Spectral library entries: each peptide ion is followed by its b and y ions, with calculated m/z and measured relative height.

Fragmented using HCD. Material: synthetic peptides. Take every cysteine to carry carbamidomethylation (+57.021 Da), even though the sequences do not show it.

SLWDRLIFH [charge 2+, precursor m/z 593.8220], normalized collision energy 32
156.077 999 y1
201.123 60 b2
303.145 330 y2
343.211 20 y5++
416.229 30 y3
493.764 150 y7++
550.306 70 y8++
658.331 110 b5
685.414 60 y5
771.415 160 b6
800.441 130 y6
884.499 420 b7
986.521 320 y7
1031.567 529 b8

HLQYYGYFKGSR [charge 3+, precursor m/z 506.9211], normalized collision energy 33
175.119 153 y1
224.137 122 y4++
251.150 693 b2
262.151 51 y2
297.672 255 y5++
319.172 999 y3
353.171 31 b5++
379.209 367 b3
381.682 31 b6++
407.714 204 y7++
447.267 907 y4
489.246 184 y8++
542.272 520 b4
570.777 214 y9++
594.336 877 y5
634.807 204 y10++
691.349 163 y11++
705.336 71 b5
757.399 184 y6
762.357 479 b6
814.421 601 y7
925.420 184 b7
977.484 316 y8
1072.489 31 b8
1140.547 194 y9

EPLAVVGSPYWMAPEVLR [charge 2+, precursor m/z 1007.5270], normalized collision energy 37
175.119 190 y1
227.103 230 b2
387.271 190 y3
411.224 360 b4
510.292 190 b5
613.367 390 y5
684.404 260 y6
815.444 200 y7
1001.524 180 y8
1261.640 679 y10
1348.672 290 y11
1405.693 999 y12
1504.762 519 y13
1603.830 220 y14